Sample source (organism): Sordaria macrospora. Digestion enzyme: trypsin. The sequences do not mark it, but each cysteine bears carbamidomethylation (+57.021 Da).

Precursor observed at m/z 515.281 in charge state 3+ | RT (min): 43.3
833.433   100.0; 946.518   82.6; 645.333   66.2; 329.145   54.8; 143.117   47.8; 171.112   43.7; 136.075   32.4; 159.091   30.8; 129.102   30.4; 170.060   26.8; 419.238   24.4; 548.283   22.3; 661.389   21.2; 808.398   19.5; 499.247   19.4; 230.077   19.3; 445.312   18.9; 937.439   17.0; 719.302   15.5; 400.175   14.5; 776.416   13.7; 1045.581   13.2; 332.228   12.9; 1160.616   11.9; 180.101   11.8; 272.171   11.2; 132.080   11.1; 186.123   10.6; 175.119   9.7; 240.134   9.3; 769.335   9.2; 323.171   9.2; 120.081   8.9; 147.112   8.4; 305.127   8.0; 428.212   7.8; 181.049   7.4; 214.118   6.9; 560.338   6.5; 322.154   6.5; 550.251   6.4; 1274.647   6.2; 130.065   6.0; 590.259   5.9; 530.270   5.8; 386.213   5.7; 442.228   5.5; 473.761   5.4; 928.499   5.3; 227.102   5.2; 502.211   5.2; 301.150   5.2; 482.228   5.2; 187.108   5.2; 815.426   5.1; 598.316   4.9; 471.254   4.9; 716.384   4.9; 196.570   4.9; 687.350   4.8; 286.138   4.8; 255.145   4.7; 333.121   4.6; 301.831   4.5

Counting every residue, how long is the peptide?
Residue count: 15.

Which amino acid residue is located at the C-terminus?
K = lysine.

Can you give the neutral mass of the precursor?
The m/z less the proton mass (1.00728), all multiplied by 3, is 1542.821 Da.

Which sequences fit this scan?
* VAVNDVLGDTDLGKK	99%

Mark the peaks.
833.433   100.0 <y8>; 946.518   82.6 <y9>; 645.333   66.2 <unknown>; 329.145   54.8 <VND internal>; 143.117   47.8 <a2>; 171.112   43.7 <b2>; 136.075   32.4 <unknown>; 159.091   30.8 <unknown>; 129.102   30.4 <y1-H2O>; 170.060   26.8 <unknown>; 419.238   24.4 <unknown>; 548.283   22.3 <unknown>; 661.389   21.2 <y6>; 808.398   19.5 <unknown>; 499.247   19.4 <b5>; 230.077   19.3 <ND internal>; 445.312   18.9 <y4>; 937.439   17.0 <unknown>; 719.302   15.5 <unknown>; 400.175   14.5 <unknown>; 776.416   13.7 <y7>; 1045.581   13.2 <y10>; 332.228   12.9 <y3>; 1160.616   11.9 <y11>; 180.101   11.8 <unknown>; 272.171   11.2 <unknown>; 132.080   11.1 <unknown>; 186.123   10.6 <GK internal>; 175.119   9.7 <unknown>; 240.134   9.3 <unknown>; 769.335   9.2 <unknown>; 323.171   9.2 <unknown>; 120.081   8.9 <unknown>; 147.112   8.4 <y1>; 305.127   8.0 <unknown>; 428.212   7.8 <VNDV internal>; 181.049   7.4 <unknown>; 214.118   6.9 <VN internal>; 560.338   6.5 <y5>; 322.154   6.5 <unknown>; 550.251   6.4 <unknown>; 1274.647   6.2 <y12>; 130.065   6.0 <unknown>; 590.259   5.9 <unknown>; 530.270   5.8 <unknown>; 386.213   5.7 <unknown>; 442.228   5.5 <NDVL internal>; 473.761   5.4 <y9²⁺>; 928.499   5.3 <y9-H2O>; 227.102   5.2 <unknown>; 502.211   5.2 <unknown>; 301.150   5.2 <unknown>; 482.228   5.2 <b5-NH3>; 187.108   5.2 <unknown>; 815.426   5.1 <y8-H2O>; 598.316   4.9 <b6>; 471.254   4.9 <a5>; 716.384   4.9 <unknown>; 196.570   4.9 <unknown>; 687.350   4.8 <unknown>; 286.138   4.8 <LGD internal>; 255.145   4.7 <unknown>; 333.121   4.6 <unknown>; 301.831   4.5 <unknown>